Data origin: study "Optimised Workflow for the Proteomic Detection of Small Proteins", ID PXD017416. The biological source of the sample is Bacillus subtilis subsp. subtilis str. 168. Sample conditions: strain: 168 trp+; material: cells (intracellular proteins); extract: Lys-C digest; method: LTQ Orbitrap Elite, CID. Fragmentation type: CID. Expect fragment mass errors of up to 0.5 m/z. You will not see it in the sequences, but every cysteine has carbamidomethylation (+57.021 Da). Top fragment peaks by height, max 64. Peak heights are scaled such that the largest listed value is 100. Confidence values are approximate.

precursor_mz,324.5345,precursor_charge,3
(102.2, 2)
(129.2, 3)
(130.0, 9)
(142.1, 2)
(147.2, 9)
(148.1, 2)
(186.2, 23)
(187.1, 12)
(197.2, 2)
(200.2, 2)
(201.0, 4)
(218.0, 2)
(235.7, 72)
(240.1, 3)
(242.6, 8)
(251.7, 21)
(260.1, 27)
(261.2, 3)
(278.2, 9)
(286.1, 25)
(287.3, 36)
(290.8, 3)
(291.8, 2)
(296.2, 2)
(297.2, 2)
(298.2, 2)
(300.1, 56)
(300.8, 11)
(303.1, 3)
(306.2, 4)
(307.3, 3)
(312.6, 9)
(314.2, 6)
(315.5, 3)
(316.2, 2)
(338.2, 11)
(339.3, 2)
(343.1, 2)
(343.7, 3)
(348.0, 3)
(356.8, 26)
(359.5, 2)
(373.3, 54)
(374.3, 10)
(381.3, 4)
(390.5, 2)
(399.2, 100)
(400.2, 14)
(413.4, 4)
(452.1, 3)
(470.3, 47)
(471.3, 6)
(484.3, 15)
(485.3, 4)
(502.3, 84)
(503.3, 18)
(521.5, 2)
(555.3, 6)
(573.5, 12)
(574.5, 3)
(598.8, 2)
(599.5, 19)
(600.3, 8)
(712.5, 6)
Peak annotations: b3 (399.2); y4 (502.3); b4²⁺ (235.7); b5²⁺ (300.1); y3 (373.3); b4 (470.3); y5²⁺ (287.3); y2 (260.1); b6²⁺ (356.8); b2 (286.1); y4²⁺ (251.7); y4 13C (503.3); y4-H2O (484.3); b3 13C (400.2); y5 (573.5); y3 13C (374.3); y1-NH3 (130.0); y1 (147.2); y5-H2O²⁺ (278.2); b4 13C (471.3); y5-H2O (555.3); b6 (712.5); b7²⁺ (413.4); b3-H2O (381.3); y5 13C (574.5); y6²⁺ (343.7)
Sequence: REIAEILK
Certainty: firm
Modified residues: none; Formula: C43H78N12O13; Theoretical neutral mass: 970.5811 Da; Observed mass: 970.582 Da; Order not shown by the fragments: R1-E2